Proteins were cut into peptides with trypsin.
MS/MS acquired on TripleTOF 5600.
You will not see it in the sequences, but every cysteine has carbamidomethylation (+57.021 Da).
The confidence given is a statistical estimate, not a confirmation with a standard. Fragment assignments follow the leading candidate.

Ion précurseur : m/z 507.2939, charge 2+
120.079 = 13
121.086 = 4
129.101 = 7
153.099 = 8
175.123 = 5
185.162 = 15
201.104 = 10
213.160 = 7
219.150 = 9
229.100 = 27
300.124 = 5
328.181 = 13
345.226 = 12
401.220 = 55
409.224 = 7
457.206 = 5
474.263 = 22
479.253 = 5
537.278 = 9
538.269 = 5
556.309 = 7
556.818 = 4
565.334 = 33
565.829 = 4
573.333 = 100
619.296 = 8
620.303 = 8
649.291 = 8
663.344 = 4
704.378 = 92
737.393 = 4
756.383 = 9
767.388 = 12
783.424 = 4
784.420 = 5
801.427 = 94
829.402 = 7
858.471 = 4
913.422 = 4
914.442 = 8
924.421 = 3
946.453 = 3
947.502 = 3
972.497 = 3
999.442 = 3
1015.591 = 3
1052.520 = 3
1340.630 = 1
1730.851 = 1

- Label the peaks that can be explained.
  345.226: y3 +AVR, 474.263: y4 +E, 573.333: y5 +V, 704.378: y6 +M, 801.427: y7 +P, 401.220: y7++, 213.160: b2 +LV, 556.309: y5-NH3, 783.424: y7-H2O, 185.162: a2, 201.104: internal-PM-CO, 229.100: internal-PM

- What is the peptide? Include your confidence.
  LVPMVEAVR, 99%

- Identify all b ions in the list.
  b2.